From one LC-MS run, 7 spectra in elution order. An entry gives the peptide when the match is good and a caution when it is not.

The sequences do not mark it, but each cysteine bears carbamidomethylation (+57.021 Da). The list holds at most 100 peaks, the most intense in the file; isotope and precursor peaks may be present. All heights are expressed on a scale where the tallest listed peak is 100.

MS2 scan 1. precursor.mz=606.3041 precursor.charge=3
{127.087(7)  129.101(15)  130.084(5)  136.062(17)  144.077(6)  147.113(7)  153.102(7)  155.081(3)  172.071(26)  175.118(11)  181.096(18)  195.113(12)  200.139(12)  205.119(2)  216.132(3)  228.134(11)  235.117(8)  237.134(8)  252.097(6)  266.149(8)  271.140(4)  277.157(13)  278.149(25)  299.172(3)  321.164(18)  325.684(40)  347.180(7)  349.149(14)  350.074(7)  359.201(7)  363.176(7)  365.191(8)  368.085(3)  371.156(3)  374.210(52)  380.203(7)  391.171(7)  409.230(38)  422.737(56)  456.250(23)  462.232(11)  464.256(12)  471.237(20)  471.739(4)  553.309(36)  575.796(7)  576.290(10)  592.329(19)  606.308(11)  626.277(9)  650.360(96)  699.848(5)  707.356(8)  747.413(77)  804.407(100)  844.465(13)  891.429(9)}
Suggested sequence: KDTWT(ph)KVDIPSPPPR 35%; alternatively KDT(ph)WTKVDIPSPPPR 20%
Peak labels for the leading candidate: 175.12 (y1), 216.13 (a2), 277.16 (y5²⁺), 325.68 (y6²⁺), 553.31 (y5), 650.36 (y6)

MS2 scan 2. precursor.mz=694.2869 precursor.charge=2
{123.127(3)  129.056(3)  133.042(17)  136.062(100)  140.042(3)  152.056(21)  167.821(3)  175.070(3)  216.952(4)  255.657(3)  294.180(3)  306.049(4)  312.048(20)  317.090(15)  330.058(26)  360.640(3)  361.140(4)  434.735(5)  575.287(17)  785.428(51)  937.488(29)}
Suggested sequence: SSCST(ph)PLSQANR 85%
Formula: C50H87N18O24PS | Monoisotopic mass: 1386.5599 Da | From protein: Eukaryotic translation initiation factor 4E transporter (EIF4ENIF1, Q9NRA8)
Peak labels: 133.04 (immonium C(cam)), 175.07 (b2), 317.09 (b3-H2O), 434.74 (y8-H3PO4²⁺), 575.29 (y5), 785.43 (y7)

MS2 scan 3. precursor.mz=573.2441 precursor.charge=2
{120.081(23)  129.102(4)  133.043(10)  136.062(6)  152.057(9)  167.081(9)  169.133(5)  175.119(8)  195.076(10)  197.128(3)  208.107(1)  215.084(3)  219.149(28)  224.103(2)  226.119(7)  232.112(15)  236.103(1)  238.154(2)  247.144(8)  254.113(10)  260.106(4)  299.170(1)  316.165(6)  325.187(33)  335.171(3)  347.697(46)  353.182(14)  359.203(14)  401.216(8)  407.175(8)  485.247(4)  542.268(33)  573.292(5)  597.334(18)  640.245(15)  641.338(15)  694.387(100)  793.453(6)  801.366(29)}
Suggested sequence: FVCVGGS(ph)PSR 98%
Formula: C45H73N14O17PS | Monoisotopic mass: 1144.4736 Da | From protein: Uridine phosphorylase 1 (UPP1, Q16831)
Peak labels: 120.08 (immonium F), 133.04 (immonium C(cam)), 175.12 (y1), 219.15 (a2), 247.14 (b2), 359.20 (y3), 407.18 (b3), 485.25 (y5-H3PO4), 542.27 (y6-H3PO4), 640.25 (y6), 641.34 (y7-H3PO4), 801.37 (y8-H3PO4)

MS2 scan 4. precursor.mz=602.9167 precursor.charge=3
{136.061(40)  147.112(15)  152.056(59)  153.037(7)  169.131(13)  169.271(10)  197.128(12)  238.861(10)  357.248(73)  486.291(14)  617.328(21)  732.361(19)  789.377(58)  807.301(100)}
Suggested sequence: T(ph)LDRS(ph)GDLGDMEPLK 99%
Formula: C68H117N19O32P2S | Monoisotopic mass: 1805.7308 Da | From protein: Catenin delta-1 (CTNND1, O60716)
Peak labels: 147.11 (y1), 197.13 (b2-H3PO4), 357.25 (y3), 486.29 (y4), 617.33 (y5), 732.36 (y6), 789.38 (y7), 807.30 (b7-H3PO4)

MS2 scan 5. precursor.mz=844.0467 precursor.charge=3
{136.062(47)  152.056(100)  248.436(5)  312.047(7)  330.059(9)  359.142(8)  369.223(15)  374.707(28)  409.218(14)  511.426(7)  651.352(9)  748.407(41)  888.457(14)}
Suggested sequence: TPPDTTFPEPTCLSAS(ph)PPNAPPR 55%
Peak labels: 369.22 (y3), 374.71 (y7²⁺), 409.22 (y8-H3PO4²⁺), 651.35 (y6), 748.41 (y7), 888.46 (y9-H3PO4)

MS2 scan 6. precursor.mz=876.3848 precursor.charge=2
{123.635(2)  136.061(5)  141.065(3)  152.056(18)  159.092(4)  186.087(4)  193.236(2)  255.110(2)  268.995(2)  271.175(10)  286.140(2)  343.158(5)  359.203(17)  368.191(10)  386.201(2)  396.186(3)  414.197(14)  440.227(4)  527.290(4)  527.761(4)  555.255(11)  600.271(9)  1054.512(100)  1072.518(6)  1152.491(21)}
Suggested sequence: AGGLDWPEATEVS(ph)PSR 90%
Formula: C72H111N20O29P | Monoisotopic mass: 1750.7563 Da | From protein: Plakophilin-3 (PKP3, Q9Y446)
Peak labels: 159.09 (immonium W), 186.09 (b3), 286.14 (internal GLD), 343.16 (internal GGLD), 359.20 (y3), 386.20 (a5), 396.19 (b5-H2O), 414.20 (b5), 527.29 (y5-H3PO4), 527.76 (y10-H3PO4²⁺), 600.27 (b6), 1054.51 (y10-H3PO4), 1152.49 (y10)

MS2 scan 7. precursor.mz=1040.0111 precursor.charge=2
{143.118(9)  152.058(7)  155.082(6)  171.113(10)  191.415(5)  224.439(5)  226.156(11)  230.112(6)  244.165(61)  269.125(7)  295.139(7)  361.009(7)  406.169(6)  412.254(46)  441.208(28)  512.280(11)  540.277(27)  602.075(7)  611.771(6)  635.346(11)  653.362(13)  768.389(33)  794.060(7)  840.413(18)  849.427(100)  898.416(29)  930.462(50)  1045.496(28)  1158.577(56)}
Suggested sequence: GLLPGGTQVLDGTSGFS(ph)PAPK 75%; alternatively GLLPGGTQVLDGTS(ph)GFSPAPK 5%; alternatively GLLPGGTQVLDGT(ph)SGFSPAPK 5%
From protein: Cyclin-L2 (CCNL2, Q96S94)
Peak labels for the leading candidate: 143.12 (a2), 155.08 (internal PG), 171.11 (b2), 226.16 (y2-H2O), 230.11 (internal TQ), 244.17 (y2), 412.25 (y4), 441.21 (internal PGGTQ), 540.28 (internal PGGTQV), 849.43 (y18-H3PO4²⁺), 898.42 (y18²⁺), 930.46 (y10-H3PO4), 1045.50 (y11-H3PO4), 1158.58 (y12-H3PO4)

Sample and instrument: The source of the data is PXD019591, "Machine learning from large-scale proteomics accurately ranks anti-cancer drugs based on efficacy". Sample origin: Homo sapiens. Recorded for this sample: material: cancer cell line. Enzyme: trypsin. The instrument used was Q Exactive Plus.